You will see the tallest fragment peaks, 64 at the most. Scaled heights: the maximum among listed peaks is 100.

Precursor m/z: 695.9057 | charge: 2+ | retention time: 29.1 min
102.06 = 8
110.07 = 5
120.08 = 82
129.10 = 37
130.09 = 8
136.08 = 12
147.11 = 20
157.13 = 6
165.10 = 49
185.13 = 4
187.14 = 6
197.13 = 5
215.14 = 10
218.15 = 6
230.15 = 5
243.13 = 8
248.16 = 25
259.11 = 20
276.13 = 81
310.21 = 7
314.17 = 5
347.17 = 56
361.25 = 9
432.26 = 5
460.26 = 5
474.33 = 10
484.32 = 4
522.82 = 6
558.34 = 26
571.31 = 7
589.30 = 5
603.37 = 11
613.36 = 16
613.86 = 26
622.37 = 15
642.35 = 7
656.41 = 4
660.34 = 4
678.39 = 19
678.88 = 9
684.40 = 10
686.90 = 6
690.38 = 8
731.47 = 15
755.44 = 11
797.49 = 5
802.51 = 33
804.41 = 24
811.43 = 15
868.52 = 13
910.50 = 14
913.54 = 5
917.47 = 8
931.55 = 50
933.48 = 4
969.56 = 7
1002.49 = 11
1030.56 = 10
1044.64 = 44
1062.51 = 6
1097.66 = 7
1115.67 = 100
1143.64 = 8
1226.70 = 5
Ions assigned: y1 +K 147.11 | y2 +T 248.16 | y3 +L 361.25 | y4 +L 474.33 | y5 +E 603.37 | y6 +K 731.47 | y7 +A 802.51 | y8 +E 931.55 | y9 +L 1044.64 | y9^2 522.82 | y10 +A 1115.67 | y10^2 558.34 | y11^2 +Q 622.37 | b2 +FQ 276.13 | b3 +A 347.17 | b4 +L 460.26 | b5 +E 589.30 | b6 +A 660.34 | b8 +KE 917.47 | b9 +L 1030.56 | b10 +L 1143.64 | y1-H2O 129.10 | y1-NH3 130.09 | y2-H2O 230.15 | y8-H2O 913.54 | y10-H2O 1097.66 | y11-H2O^2 613.36 | y11-NH3^2 613.86 | b2-NH3 259.11 | a4 432.26 | precursor-H2O^2 686.90 | int. AL-CO 157.13 | int. AL 185.13 | int. LT-CO 187.14 | int. LT-H2O 197.13 | int. LT 215.14 | int. LE 243.13 | int. ALE 314.17 | int. KELL 484.32 | immonium E 102.06 | immonium F 120.08
Possible sequences:
- FQALEAKELLTK [very strong]
PTMs: none
Monoisotopic mass: 1389.7868 Da
Backbone bonds with an ion: 11 of 11
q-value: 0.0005
Source protein: Small ribosomal subunit protein eS19 (rps19e, Q6M0W2)
Measured neutral mass: 1389.797 Da
Order taken from the database: none

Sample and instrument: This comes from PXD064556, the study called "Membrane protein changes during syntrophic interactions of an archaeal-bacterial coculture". The study covers Nitratidesulfovibrio vulgaris str. Hildenborough and Methanococcus maripaludis S2. Recorded for this sample: treatment: monoculture; material: whole cells; medium: CCMA medium, anaerobic, 37 °C; time: stationary phase. Enzymatic digestion was performed using trypsin. Fragmentation was carried out by HCD, with Orbitrap Exploris 480 as the instrument.